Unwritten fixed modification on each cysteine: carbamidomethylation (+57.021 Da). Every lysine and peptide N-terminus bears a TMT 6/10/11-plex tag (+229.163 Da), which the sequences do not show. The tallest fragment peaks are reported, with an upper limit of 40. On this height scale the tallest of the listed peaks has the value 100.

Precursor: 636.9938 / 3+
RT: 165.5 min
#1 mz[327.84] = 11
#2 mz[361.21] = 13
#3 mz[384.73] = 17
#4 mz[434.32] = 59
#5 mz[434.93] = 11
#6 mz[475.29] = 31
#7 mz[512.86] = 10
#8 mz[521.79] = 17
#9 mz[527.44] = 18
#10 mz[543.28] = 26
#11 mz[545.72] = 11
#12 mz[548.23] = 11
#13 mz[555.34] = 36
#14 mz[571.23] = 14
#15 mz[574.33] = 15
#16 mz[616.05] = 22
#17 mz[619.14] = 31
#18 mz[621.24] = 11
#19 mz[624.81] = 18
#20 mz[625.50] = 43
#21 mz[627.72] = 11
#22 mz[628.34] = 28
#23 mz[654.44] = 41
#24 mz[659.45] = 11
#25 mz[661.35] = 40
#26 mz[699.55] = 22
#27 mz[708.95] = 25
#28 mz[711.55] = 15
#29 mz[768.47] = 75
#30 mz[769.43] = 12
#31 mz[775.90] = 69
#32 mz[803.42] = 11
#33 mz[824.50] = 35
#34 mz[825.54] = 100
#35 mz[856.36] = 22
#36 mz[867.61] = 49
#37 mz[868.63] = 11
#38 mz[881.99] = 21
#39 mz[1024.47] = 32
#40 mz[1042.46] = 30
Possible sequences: {"DPIVNVW[Dioxidation]YSVNGER": 0.90}
Mods: dioxidation on W7; Formula: C82[13C]4H130N21[15N]O27; Precursor error: +0.8 ppm; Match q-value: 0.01; Source protein: Eukaryotic translation initiation factor 3 subunit I (EIF3I, Q13347); Protein positions: 31-44; Taxon: Homo sapiens
Matched peaks:
361.21 y3
475.29 y4
574.33 y5
661.35 y6
824.50 y7
1042.46 y8
521.79 y8(2+)
571.23 y9(2+)
628.34 y10(2+)
555.34 b3
654.44 b4
327.84 b4(2+)
768.47 b5
867.61 b6
543.28 b7(2+)
624.81 b8(2+)
803.42 b12(2+)
512.86 y8-H2O(2+)
616.05 b8-H2O(2+)
659.45 b9-H2O(2+)
708.95 b10-H2O(2+)
527.44 a3
769.43 b5+i
868.63 b6+i

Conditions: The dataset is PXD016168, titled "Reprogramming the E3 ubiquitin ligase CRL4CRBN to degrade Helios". The sample is from Homo sapiens. The sample: run type: fraction series; strain: Jurkat; material: cells; health: T-cell acute lymphoblastic leukemia cell line; time: 4 hours; tmt channels: vehicle (DMSO) x3, ALV1 1 µM, ALV2 1 µM; fraction: 7. The protease here was trypsin. Note that the data were acquired on Orbitrap Fusion Lumos with CID fragmentation. MS2 resolution: low (0.5 m/z tolerance).